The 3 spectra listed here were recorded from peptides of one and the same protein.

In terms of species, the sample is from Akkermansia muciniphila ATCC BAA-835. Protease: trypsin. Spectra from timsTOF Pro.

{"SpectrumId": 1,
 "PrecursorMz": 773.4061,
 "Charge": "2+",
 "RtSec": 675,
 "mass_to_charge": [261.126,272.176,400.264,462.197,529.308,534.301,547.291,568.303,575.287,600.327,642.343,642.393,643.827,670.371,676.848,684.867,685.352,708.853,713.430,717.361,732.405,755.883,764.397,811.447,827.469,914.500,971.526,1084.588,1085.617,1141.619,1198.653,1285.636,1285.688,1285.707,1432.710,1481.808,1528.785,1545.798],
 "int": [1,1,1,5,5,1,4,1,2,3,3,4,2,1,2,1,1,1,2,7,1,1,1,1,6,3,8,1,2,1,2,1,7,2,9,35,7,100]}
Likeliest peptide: IM(ox)SGGLGSNALEKPR 99%
Peak labels: y2 at 272.176 | y3 at 400.264 | y4 at 529.308 | y5 at 642.393 | y6 at 713.430 | y7 at 827.469 | y8 at 914.500 | y9 at 971.526 | y11 at 1141.619 | y12 at 1198.653 | y13 at 1285.688 | y14 at 1432.710 | b2 at 261.126 | b5 at 462.197 | b6 at 575.287 | y10-17^2 at 534.301 | a6 at 547.291 | precursor-18^2 at 764.397 | precursor at 1545.798

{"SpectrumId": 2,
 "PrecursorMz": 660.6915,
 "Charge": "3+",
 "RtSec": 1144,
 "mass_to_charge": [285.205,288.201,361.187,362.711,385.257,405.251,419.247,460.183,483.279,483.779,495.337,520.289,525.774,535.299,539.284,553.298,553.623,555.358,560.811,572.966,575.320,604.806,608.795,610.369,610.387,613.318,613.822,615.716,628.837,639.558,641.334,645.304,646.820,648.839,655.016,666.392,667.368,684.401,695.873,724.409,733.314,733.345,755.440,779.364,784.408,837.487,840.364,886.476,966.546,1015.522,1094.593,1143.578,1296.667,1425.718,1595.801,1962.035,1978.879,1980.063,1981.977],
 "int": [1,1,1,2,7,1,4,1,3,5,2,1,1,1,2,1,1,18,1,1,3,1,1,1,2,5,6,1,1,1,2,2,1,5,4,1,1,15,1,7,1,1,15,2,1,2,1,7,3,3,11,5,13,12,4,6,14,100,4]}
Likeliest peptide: KRPLNDLQEMAEGLPIR 99%
Peak labels: y2 at 288.201 | y3 at 385.257 | y5 at 555.358 | y6 at 684.401 | y7 at 755.440 | y8 at 886.476 | y9 at 1015.522 | y10 at 1143.578 | y11^2 at 628.837 | b2 at 285.205 | b4 at 495.337 | b6 at 724.409 | b6^2 at 362.711 | b7 at 837.487 | b7^2 at 419.247 | b8^2 at 483.279 | b9 at 1094.593 | b10^2 at 613.318 | b11 at 1296.667 | b11^2 at 648.839 | b12 at 1425.718 | b14 at 1595.801 | y6-18 at 666.392 | y6-17 at 667.368 | b9-17^2 at 539.284 | b10-17^2 at 604.806 | b13-17^2 at 733.345 | precursor-17^3 at 655.016 | precursor at 1980.063 | int. QEMA at 460.183 | int. PLNDL at 553.298 | b10^2+i at 613.822

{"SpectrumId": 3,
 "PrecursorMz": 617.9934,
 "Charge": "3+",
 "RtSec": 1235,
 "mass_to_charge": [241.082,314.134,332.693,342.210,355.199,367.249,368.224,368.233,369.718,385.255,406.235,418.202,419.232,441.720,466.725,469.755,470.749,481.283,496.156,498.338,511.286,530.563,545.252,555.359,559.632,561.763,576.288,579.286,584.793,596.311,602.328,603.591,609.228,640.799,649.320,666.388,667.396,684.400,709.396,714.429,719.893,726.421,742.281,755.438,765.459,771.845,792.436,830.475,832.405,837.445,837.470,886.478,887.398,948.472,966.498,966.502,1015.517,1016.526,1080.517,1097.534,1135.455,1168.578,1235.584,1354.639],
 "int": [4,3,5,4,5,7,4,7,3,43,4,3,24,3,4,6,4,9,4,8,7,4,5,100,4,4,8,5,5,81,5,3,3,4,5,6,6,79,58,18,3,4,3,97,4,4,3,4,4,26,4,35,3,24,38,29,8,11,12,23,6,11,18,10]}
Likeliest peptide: RPLNDLQEMAEGLPIR 99%
Peak labels: y3 at 385.255 | y4 at 498.338 | y5 at 555.359 | y6 at 684.400 | y7 at 755.438 | y8 at 886.478 | y9 at 1015.517 | b3 at 367.249 | b4 at 481.283 | b5 at 596.311 | b6 at 709.396 | b6^2 at 355.199 | b7^2 at 419.232 | b8 at 966.502 | b9 at 1097.534 | b10 at 1168.578 | b10^2 at 584.793 | b11^2 at 649.320 | b12 at 1354.639 | y3-17 at 368.233 | y6-18 at 666.388 | b5-17 at 579.286 | b8-18 at 948.472 | b9-17 at 1080.517 | b10-17^2 at 576.288 | b11-17^2 at 640.799

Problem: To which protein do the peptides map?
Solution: Transcription termination factor Rho (rho, B2UR37).

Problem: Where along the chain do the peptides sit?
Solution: KRPLNDLQEMAEGLPIR (67-83), RPLNDLQEMAEGLPIR (68-83), IMSGGLGSNALEKPR (340-354).

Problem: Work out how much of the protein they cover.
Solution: Together they cover 32 out of 474 residues (7%).